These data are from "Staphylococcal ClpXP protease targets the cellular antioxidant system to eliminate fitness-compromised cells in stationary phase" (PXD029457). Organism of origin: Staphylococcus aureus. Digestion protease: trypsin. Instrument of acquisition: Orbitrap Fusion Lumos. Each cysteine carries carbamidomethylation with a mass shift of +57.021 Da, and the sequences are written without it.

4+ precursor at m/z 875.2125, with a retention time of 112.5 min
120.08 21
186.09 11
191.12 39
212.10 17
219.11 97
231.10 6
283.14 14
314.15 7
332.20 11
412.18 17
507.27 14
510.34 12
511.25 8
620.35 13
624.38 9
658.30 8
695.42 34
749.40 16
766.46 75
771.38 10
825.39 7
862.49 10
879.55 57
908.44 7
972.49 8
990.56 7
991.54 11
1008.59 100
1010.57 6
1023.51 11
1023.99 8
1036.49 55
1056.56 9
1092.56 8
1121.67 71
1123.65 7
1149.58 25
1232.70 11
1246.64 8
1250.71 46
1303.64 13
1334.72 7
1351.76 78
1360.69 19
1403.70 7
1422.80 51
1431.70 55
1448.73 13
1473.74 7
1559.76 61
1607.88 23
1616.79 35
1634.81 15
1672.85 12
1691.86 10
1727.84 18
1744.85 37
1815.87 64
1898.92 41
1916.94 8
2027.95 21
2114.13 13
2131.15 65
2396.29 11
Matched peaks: y(4) 510.34 | y(5) +N 624.38 | y(6) +A 695.42 | y(7) +A 766.46 | y(8) +I 879.55 | y(9) +E 1008.59 | y(10) +I 1121.67 | y(11) +E 1250.71 | y(12) +T 1351.76 | y(13) +A 1422.80 | y(15) +GQ 1607.88 | y(21) 2131.15 | y(23) +HQ 2396.29 | b(2) +FA 219.11 | b(3) +L 332.20 | b(16) 1691.86 | y(9)-H2O 990.56 | y(11)-H2O 1232.70 | y(12)-NH3 1334.72 | y(21)-NH3 2114.13 | a(2) 191.12 | NA internal 186.09 | PN internal 212.10 | TE internal 231.10 | PNA internal 283.14 | QGQ internal 314.15 | PNAE internal 412.18 | PNAEV internal 511.25 | immonium F 120.08
Peptide matches:
1) FALPNAEVM(+15.99)IHQPLGGAQGQATEIEIAANHILK [high]
Error: +2.1 ppm
Matched intensity: 58%
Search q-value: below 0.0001
Protein match: ATP-dependent Clp protease proteolytic subunit (clpP, P63785)